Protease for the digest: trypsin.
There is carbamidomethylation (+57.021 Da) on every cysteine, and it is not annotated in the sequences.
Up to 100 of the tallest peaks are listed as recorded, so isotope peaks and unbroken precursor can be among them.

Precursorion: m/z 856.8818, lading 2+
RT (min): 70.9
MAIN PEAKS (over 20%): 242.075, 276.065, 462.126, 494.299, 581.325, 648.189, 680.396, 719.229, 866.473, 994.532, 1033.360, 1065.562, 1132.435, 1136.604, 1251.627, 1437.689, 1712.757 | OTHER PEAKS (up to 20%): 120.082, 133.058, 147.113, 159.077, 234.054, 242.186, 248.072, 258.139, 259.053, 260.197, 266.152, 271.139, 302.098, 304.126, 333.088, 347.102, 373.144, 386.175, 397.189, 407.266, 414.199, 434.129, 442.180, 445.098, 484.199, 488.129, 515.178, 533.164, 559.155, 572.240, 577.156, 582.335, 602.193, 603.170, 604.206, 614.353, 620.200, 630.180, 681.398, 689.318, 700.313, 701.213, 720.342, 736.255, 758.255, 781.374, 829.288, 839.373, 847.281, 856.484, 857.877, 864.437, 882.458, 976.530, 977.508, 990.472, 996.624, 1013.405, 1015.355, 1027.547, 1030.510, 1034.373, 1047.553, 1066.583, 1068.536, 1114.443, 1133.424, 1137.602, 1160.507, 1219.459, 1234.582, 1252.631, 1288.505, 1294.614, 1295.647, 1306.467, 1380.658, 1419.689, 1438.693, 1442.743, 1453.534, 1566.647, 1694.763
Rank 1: DCGEDAAQWVSSFLK - very high, 99%
Chemical formula: C74H109N19O26S
Monoisotopic mass: 1711.7512 Da
Share of listed intensity explained: 84%
Cleavages seen: 13 of 14
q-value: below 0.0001
Precursor neutral mass: 1711.749 Da
Order not shown by the fragments: D1-C2
Assignments: 147.113 -> y1 | 260.197 -> y2 | 407.266 -> y3 | 494.299 -> y4 | 581.325 -> y5 | 680.396 -> y6 | 866.473 -> y7 | 994.532 -> y8 | 1065.562 -> y9 | 1136.604 -> y10 | 1251.627 -> y11 | 1380.658 -> y12 | 1437.689 -> y13 | 276.065 -> b2 | 333.088 -> b3 | 462.126 -> b4 | 577.156 -> b5 | 648.189 -> b6 | 719.229 -> b7 | 847.281 -> b8 | 1033.360 -> b9 | 1132.435 -> b10 | 1219.459 -> b11 | 1453.534 -> b13 | 1566.647 -> b14 | 242.186 -> y2-H2O | 976.530 -> y8-H2O | 977.508 -> y8-NH3 | 1047.553 -> y9-H2O | 1234.582 -> y11-NH3 | 1419.689 -> y13-H2O | 559.155 -> b5-H2O | 630.180 -> b6-H2O | 701.213 -> b7-H2O | 829.288 -> b8-H2O | 1015.355 -> b9-H2O | 1114.443 -> b10-H2O | 1288.505 -> b12-H2O | 248.072 -> a2 | 434.129 -> a4 | 1712.757 -> prec | 271.139 -> internal AAQ | 302.098 -> internal GED | 347.102 -> internal CGE | 120.082 -> immonium F | 681.398 -> y6 M+1 | 1137.602 -> y10 M+1 | 1252.631 -> y11 M+1 | 1438.693 -> y13 M+1